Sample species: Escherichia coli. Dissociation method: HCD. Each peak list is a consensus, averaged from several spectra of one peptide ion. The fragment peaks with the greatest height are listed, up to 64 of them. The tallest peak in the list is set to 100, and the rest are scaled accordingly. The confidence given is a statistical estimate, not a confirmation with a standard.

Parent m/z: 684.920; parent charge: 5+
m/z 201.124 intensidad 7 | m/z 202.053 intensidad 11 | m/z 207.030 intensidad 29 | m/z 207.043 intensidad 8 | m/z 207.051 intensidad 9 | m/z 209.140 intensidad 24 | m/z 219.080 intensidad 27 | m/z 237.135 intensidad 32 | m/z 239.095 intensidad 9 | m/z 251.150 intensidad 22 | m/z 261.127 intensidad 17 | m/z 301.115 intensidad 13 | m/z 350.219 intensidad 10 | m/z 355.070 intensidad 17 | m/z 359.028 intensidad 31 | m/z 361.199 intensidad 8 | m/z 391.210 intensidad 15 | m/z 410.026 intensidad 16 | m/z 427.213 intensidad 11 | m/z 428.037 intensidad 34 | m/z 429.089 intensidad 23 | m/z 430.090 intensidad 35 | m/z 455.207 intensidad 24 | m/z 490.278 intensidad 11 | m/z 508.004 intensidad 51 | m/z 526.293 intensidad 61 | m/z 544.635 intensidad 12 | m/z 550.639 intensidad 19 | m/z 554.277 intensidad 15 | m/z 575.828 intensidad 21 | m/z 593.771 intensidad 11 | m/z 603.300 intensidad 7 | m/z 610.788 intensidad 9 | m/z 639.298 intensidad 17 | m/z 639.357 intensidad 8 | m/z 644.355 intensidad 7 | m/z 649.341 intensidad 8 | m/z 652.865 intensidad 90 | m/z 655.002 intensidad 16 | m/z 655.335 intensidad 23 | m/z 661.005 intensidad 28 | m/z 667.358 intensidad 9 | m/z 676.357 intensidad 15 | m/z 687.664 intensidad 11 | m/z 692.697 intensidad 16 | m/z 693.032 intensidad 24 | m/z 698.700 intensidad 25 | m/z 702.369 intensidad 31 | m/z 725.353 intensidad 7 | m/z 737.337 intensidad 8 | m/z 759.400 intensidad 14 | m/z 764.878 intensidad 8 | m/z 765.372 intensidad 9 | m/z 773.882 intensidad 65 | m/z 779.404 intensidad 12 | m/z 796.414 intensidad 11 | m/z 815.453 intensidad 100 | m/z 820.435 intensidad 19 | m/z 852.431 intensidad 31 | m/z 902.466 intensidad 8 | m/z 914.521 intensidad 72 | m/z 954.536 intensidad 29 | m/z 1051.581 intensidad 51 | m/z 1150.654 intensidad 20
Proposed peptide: HVTLNGS(ph)EESIITDDERPFVAH(ph)RPSAVQR
Probability: 20%
Alternatives: HVTLNGSEESIITDDERPFVAH(ph)RPS(ph)AVQR (15%); HVT(ph)LNGSEESIITDDERPFVAH(ph)RPSAVQR (15%); HVTLNGSEES(ph)IITDDERPFVAH(ph)RPSAVQR (5%)
These differ only in where the modification sits.
Matched peaks, assuming the first:
| m/z | ion |
|---|---|
| 209.140 | a2 |
| 237.135 | b2 |
| 639.357 | y6-H2O |
| 687.664 | y17+++ |
| 725.353 | y18+++ |
| 796.414 | y7-NH3 |